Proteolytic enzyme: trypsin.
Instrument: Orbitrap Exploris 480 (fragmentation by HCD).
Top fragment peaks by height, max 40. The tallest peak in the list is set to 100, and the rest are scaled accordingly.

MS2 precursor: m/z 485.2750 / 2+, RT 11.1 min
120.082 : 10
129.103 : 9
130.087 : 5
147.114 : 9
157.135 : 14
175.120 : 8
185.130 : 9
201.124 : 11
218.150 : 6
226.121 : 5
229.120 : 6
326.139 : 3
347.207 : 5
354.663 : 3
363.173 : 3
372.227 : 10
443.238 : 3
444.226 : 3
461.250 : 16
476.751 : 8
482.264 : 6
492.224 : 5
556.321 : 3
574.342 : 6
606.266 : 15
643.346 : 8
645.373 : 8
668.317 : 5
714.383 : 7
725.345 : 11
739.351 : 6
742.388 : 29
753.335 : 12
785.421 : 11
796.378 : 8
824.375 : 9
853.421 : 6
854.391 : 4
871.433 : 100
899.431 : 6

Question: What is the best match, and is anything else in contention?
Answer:
1. ALAAGVDPQK | 0.99

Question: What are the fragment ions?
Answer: y1-H2O = 129.103 | y1-NH3 = 130.087 | y1 = 147.114 | a2 = 157.135 | b2 = 185.130 | y3 = 372.227 | y6 = 643.346 | y7 = 714.383 | y8 = 785.421

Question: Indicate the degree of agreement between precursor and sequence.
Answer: Theoretical m/z = 485.2718, thus error = +6.5 ppm.